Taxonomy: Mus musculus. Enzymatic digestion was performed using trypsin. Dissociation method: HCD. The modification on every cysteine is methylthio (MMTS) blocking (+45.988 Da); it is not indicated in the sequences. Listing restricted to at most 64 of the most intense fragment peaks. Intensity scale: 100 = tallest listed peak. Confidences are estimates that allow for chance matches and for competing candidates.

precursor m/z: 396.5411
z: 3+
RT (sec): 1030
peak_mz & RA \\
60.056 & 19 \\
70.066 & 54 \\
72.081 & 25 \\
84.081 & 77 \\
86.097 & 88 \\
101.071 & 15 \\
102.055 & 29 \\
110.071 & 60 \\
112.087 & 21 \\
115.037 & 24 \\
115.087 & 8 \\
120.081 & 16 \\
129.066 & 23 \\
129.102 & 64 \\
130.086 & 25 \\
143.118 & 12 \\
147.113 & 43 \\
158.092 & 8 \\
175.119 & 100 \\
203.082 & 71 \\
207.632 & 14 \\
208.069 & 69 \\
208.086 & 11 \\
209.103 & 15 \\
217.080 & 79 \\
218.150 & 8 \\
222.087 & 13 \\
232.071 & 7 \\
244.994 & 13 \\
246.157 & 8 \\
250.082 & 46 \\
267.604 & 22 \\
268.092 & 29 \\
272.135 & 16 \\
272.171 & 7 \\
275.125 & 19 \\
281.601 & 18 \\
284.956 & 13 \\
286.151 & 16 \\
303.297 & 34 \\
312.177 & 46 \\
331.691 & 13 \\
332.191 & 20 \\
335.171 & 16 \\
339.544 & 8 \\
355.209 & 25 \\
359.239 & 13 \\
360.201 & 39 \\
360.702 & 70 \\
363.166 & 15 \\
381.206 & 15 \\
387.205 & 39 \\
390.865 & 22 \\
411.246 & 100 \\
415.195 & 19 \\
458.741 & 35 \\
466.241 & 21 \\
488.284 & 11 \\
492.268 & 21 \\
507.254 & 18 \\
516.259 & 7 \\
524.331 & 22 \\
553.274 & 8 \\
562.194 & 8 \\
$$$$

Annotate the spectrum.
y1 +R = 175.12 | y2 +A = 246.16 | y3 +L = 359.24 | y4 +E = 488.28 | y8^2+ = 516.26 | b4^2+ = 286.15 | b6^2+ +EE = 415.20 | b8^2+ +LA = 507.25 | y1-NH3 = 158.09 | parent-NH3^3+ = 390.87 | immonium L/I = 86.10 | immonium E = 102.06 | immonium R-NH3 = 112.09

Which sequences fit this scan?
RREEEELAR - 0.99